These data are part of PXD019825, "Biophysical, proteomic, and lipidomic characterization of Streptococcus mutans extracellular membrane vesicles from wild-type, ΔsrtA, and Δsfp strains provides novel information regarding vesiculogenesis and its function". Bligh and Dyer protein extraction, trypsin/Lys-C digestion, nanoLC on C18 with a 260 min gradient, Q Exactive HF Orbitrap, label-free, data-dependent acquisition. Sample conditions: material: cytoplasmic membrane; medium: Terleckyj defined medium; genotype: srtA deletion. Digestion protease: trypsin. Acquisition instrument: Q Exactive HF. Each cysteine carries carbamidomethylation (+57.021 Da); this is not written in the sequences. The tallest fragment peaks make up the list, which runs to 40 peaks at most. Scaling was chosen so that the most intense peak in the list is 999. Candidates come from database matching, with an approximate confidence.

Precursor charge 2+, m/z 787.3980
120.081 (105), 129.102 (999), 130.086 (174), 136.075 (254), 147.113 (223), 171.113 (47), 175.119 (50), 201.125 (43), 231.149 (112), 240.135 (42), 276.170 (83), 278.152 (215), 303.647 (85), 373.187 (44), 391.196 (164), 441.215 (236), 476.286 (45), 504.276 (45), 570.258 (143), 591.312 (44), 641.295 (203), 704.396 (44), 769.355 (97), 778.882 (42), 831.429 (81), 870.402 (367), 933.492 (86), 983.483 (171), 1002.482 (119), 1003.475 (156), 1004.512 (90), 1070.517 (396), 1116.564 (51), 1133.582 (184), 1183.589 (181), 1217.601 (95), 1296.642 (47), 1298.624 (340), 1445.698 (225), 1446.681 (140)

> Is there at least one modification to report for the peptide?
No.

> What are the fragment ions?
y(1) (147.113), y(2) (278.152), y(3) (441.215), y(4) (570.258), y(5) (641.295), y(6) (769.355), y(7) (870.402), y(8) (983.483), y(9) (1070.517), y(10) (1183.589), y(11) (1298.624), y(12) (1445.698), b(2) (276.170), b(3) (391.196), b(4) (504.276), b(5) (591.312), b(6) (704.396), b(8) (933.492), b(10) (1133.582), b(11) (1296.642), y(1)-H2O (129.102), y(1)-NH3 (130.086), b(3)-H2O (373.187), b(10)-NH3 (1116.564), a(4) (476.286), parent-NH3 2+ (778.882), imm(F) (120.081), imm(Y) (136.075)

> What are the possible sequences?
KFDLSITQAEYMK
Estimated probability: 99%

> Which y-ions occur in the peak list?
y1, y2, y3, y4, y5, y6, y7, y8, y9, y10, y11 and y12.